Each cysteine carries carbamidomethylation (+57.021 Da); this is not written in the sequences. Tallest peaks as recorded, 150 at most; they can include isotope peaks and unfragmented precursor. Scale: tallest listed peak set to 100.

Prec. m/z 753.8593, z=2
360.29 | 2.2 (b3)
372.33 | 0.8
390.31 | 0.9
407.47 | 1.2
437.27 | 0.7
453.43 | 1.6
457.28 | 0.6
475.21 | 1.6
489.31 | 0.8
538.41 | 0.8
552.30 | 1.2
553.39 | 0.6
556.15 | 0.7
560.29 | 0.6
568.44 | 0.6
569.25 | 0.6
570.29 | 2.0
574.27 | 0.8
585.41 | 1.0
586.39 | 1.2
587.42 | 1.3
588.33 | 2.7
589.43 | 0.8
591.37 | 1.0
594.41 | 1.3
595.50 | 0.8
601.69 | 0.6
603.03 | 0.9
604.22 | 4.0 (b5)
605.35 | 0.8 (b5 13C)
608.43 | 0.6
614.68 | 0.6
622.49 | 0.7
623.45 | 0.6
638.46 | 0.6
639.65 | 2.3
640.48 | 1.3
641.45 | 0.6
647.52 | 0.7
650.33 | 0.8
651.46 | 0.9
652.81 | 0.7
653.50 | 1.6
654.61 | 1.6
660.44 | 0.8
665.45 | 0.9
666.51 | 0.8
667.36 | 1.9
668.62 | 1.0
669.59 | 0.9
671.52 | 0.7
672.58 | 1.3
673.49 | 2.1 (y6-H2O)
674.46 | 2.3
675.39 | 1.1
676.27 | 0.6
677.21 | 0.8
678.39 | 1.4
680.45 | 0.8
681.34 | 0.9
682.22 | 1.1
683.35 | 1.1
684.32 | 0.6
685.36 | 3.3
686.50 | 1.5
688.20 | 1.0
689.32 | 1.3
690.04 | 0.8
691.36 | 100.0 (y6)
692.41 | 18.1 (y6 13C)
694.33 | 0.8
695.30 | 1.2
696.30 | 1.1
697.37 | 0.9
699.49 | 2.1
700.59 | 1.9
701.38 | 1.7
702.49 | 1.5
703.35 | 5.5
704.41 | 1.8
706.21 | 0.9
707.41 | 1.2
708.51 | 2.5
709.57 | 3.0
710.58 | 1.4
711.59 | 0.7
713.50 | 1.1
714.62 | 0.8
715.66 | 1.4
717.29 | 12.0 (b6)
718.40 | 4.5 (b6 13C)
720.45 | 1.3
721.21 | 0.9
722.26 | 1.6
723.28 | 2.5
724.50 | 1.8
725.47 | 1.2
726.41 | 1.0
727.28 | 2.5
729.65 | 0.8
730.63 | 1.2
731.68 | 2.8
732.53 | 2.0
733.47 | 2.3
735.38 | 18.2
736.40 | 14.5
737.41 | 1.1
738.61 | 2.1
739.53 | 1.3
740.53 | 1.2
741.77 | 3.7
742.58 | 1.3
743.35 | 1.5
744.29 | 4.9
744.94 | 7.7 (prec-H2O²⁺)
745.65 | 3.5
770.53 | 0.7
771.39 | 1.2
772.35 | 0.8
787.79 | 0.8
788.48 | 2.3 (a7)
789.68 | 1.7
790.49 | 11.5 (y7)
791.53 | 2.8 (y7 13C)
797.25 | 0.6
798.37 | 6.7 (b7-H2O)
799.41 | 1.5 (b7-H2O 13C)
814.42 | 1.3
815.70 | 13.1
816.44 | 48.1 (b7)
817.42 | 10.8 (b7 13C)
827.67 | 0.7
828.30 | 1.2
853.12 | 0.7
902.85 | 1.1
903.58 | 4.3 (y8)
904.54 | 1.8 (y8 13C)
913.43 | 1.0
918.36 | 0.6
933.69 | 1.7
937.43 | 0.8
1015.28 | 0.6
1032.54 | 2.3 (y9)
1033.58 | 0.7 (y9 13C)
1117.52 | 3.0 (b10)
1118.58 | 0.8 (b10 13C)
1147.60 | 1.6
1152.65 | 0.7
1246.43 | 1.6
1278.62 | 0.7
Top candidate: LDMDELVPGFENK
How sure: high
Competing matches: none
Molecular formula: C66H103N15O23S; Calculated mass: 1505.7072 Da; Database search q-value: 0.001; Protein: p66 protein (Q44881); Location: 50-62; Order taken from the database: L1-M3, P8-F10, E11-K13

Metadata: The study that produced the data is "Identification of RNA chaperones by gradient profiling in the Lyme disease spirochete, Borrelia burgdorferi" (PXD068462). Biological source: Borreliella burgdorferi. For digestion, trypsin was used. MS instrument: LTQ Orbitrap Velos | fragmentation: CID. Fragment tolerance: 0.5 m/z.